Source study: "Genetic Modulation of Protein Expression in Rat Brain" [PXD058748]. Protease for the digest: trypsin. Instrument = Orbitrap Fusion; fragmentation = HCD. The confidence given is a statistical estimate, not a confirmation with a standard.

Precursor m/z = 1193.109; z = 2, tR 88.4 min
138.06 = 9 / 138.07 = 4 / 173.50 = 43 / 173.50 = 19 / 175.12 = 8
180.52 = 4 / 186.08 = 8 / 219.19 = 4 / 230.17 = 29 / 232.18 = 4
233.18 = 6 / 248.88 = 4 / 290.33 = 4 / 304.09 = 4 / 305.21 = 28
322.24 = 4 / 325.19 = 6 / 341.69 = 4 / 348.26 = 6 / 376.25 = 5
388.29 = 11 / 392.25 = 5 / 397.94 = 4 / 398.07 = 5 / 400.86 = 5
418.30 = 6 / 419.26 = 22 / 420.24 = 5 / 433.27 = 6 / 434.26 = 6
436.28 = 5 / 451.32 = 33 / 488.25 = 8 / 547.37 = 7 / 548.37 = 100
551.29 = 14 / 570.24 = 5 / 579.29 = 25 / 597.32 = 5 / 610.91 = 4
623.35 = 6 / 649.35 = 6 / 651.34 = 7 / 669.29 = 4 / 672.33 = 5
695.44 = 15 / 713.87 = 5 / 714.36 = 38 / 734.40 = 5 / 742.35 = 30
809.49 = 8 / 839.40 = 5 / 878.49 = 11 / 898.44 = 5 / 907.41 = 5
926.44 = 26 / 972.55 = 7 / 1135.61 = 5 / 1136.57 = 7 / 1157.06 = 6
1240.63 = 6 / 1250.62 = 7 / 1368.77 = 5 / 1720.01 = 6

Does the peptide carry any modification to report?
Yes, the peptide has a TMTpro tag on the N-terminus, carbamidomethylation on C2 and a TMTpro tag on K14.

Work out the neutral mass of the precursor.
(m/z − 1.00728) × 2 = 2384.203 Da.

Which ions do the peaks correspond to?
m/z 451.32: y1
m/z 548.37: y2
m/z 695.44: y3
m/z 809.49: y4
m/z 972.55: y5
m/z 1135.61: y6
m/z 419.26: b1
m/z 579.29: b2
m/z 742.35: b3
m/z 839.40: b4
m/z 926.44: b5
m/z 1136.57: b7
m/z 1250.62: b8
m/z 551.29: a2
m/z 714.36: a3
m/z 898.44: a5
m/z 325.19: internal PLN
m/z 488.25: internal PLNY
m/z 672.33: internal PSPLNY
m/z 305.21: whole tag

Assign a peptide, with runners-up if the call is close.
[TMTpro]-NC[Carbamidomethyl]YPSPLNYYNFPK[TMTpro] (confident)

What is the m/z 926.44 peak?
The signal at m/z 926.44 is annotated b5: the first 5 residues (NCYPS), charge 1+.

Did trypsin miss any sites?
No missed sites.

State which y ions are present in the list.
y1, y2, y3, y4, y5 and y6.

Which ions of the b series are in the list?
b1, b2, b3, b4, b5, b7 and b8.